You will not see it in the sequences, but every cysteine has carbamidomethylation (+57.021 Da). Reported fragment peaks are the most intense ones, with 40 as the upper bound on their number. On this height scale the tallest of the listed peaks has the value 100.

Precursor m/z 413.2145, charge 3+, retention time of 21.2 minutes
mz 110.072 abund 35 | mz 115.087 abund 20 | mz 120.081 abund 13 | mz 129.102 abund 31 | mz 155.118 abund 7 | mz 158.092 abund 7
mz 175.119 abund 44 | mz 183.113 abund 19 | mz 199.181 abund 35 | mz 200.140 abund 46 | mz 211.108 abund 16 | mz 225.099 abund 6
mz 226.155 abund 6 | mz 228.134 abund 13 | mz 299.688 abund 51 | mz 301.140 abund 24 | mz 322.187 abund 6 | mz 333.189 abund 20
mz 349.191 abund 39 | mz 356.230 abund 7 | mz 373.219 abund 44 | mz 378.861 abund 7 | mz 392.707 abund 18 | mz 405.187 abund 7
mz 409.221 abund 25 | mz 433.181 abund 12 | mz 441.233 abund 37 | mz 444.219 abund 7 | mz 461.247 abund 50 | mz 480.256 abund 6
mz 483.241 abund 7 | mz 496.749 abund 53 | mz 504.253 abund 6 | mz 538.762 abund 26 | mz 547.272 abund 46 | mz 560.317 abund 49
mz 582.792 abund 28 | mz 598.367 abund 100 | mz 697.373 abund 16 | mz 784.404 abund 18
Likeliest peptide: NLEPSHVQASR
Confidence in the match: high
Modifications: none; Elemental formula: C51H84N18O18; Monoisotopic mass: 1236.6211 Da; Error: +0.5 ppm; Explained intensity: 47%; From protein: Fibroblast growth factor 3 (FGF3, P11487); Species: Homo sapiens; Precursor neutral mass: 1236.622 Da; Order not shown by the fragments: N1-L2, A9-S10
Marked peaks:
mz 110.072 abund 35 <immonium H> | mz 115.087 abund 20 <unknown> | mz 120.081 abund 13 <unknown> | mz 129.102 abund 31 <unknown> | mz 155.118 abund 7 <unknown> | mz 158.092 abund 7 <y1-NH3>
mz 175.119 abund 44 <y1> | mz 183.113 abund 19 <unknown> | mz 199.181 abund 35 <unknown> | mz 200.140 abund 46 <a2> | mz 211.108 abund 16 <b2-NH3> | mz 225.099 abund 6 <int SH>
mz 226.155 abund 6 <unknown> | mz 228.134 abund 13 <b2> | mz 299.688 abund 51 <unknown> | mz 301.140 abund 24 <unknown> | mz 322.187 abund 6 <unknown> | mz 333.189 abund 20 <y3>
mz 349.191 abund 39 <y6^2+> | mz 356.230 abund 7 <unknown> | mz 373.219 abund 44 <unknown> | mz 378.861 abund 7 <unknown> | mz 392.707 abund 18 <y7^2+> | mz 405.187 abund 7 <unknown>
mz 409.221 abund 25 <unknown> | mz 433.181 abund 12 <unknown> | mz 441.233 abund 37 <y8^2+> | mz 444.219 abund 7 <y4-NH3> | mz 461.247 abund 50 <y4> | mz 480.256 abund 6 <unknown>
mz 483.241 abund 7 <unknown> | mz 496.749 abund 53 <y9-H2O^2+> | mz 504.253 abund 6 <unknown> | mz 538.762 abund 26 <unknown> | mz 547.272 abund 46 <unknown> | mz 560.317 abund 49 <y5>
mz 582.792 abund 28 <unknown> | mz 598.367 abund 100 <unknown> | mz 697.373 abund 16 <y6> | mz 784.404 abund 18 <y7>

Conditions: Sample species: Homo sapiens. Frag. method: HCD.